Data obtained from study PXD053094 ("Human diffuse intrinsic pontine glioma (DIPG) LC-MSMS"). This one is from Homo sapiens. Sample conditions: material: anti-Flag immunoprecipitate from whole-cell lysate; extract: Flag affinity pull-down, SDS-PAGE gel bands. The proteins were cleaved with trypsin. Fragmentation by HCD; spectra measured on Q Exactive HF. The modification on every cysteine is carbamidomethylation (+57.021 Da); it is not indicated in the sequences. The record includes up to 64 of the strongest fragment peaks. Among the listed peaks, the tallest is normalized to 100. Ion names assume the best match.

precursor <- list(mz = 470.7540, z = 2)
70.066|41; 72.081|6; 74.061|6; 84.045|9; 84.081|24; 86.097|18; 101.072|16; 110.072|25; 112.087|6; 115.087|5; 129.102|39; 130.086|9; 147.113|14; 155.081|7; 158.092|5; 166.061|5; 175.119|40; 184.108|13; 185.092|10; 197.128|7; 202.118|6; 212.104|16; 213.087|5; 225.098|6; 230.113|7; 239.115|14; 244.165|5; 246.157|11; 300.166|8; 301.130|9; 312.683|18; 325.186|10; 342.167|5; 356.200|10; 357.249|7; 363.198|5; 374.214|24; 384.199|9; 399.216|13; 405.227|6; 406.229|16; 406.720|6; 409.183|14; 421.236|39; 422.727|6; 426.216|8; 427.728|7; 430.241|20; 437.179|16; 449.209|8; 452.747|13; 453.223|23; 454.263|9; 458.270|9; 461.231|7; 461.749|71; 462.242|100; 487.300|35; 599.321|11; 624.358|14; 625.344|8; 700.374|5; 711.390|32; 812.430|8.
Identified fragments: {"y1": 175.119, "y2": 246.157, "y3": 374.214, "y4": 487.300, "y5": 624.358, "y5 2+": 312.683, "y6": 711.390, "y6 2+": 356.200, "y7": 812.430, "y7 2+": 406.720, "b2": 230.113, "y1-NH3": 158.092, "b2-H2O": 212.104, "b2-NH3": 213.087, "b4-NH3": 437.179, "a1": 101.072, "a2": 202.118, "precursor-H2O 2+": 461.749, "precursor-NH3 2+": 462.242, "internal-SH": 225.098, "T immonium": 74.061, "Q-NH3 immonium": 84.045, "L/I immonium": 86.097, "H immonium": 110.072, "R-NH3 immonium": 112.087}
Ranking:
1. QTSHLQAR [almost certain]
Modified residues: none; Formula: C38H65N15O13; Calculated monoisotopic mass: 939.4886 Da; Error: +5.1 ppm; Intensity explained: 52%; Bond coverage: 7 of 7; Residues the ladder does not order: none